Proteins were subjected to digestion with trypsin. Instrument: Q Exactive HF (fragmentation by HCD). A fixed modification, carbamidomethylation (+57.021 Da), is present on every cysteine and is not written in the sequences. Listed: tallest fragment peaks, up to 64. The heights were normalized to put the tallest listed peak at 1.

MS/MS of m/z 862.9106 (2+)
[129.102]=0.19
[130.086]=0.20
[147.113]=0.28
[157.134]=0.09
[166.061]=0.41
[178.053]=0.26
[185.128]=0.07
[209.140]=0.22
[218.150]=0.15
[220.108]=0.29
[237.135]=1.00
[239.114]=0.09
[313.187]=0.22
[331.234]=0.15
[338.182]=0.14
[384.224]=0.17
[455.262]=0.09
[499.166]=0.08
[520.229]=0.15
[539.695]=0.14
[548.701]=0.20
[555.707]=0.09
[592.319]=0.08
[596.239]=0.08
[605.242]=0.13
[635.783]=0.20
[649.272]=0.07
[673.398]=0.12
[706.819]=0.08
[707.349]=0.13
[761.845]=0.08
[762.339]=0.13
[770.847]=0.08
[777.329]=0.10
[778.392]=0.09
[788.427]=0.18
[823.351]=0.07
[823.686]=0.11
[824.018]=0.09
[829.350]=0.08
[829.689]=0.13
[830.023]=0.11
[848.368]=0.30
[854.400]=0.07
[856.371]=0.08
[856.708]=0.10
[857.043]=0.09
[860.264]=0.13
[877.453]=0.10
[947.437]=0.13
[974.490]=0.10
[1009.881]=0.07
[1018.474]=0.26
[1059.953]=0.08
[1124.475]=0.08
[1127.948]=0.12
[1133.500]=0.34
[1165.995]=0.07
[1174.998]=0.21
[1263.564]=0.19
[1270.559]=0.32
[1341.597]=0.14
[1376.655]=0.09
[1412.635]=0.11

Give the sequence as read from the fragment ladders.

Converting the precursor at m/z 862.9106 (2+) to neutral mass gives 1723.807 Da.

From the C-terminus, the y series, with water plus one proton (19.018) as its origin:
y 520.229: +501.211 = unidentified residues
y 649.272: +129.043 = E
y 777.329: +128.057 = Q
y 848.368: +71.039 = A
y 947.437: +99.069 = V
y 1018.474: +71.037 = A
y 1133.500: +115.026 = D
y 1270.559: +137.059 = H
y 1341.597: +71.038 = A
y 1412.635: +71.038 = A
MH+ exceeds the last y ion by 312.18, corresponding to unidentified residues

The b ladder begins at 1.007 (a proton) and is read from the N-terminus:
b2 185.128: +184.121 = a gap that may be A + L/I (this step gives no order)
b3 313.187: +128.059 = Q
b4 384.224: +71.037 = A
b5 455.262: +71.038 = A
b6 592.319: +137.057 = H
b7 707.349: +115.030 = D
b9 877.453: +170.104 = a gap that may be A + V, or G + L/I (this step gives no order)

Result: (184.121 Da)QAAHDAVAQE(501.211 Da), incomplete where a mass is shown.

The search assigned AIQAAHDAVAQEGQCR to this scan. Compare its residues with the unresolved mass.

AI weighs 184.121, for the gap of 184.121.
GQC(cam)R weighs 501.212, for the gap of 501.211.
The peptide's calculated mass is 1723.806 Da.

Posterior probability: 99%
Fragment annotation: 1133.500 y10, 1270.559 y11, 848.368 y7, 1018.474 y9, 313.187 b3, 635.783 y11 2+, 384.224 b4, 520.229 y4, 1341.597 y12, 707.349 b7, 947.437 y8, 762.339 y14-NH3 2+, 1412.635 y13, 877.453 b9, 777.329 y6, 157.134 a2, 455.262 b5, 592.319 b6, 761.845 y14-H2O 2+, 770.847 y14 2+, 706.819 y13 2+, 185.128 b2, 649.272 y5, 854.400 precursor-NH3 2+